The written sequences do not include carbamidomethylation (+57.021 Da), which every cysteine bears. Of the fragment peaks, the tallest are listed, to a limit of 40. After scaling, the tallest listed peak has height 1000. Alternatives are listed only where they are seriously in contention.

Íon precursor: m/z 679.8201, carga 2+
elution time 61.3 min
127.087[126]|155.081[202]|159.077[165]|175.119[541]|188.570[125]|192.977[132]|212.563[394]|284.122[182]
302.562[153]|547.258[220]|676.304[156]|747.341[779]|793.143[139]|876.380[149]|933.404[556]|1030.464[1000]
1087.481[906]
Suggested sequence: TGLGPGEAEAWDR (confident)
Molecular formula: C58H87N17O21 | Share of listed intensity explained: 84%
Identified fragments: 1030.46 [y9], 1087.48 [y10], 747.34 [y6], 933.40 [y8], 175.12 [y1], 547.26 [y4], 155.08 [int(GP)], 284.12 [int(PGE)], 159.08 [b2], 676.30 [y5], 876.38 [y7], 127.09 [int(GP-CO)]

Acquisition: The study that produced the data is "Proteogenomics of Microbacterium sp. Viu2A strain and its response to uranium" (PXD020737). Sample source (organism): Microbacterium sp. Experimental condition: strain: Viu2A. Protease for the digest: trypsin. Source instrument: Q Exactive HF.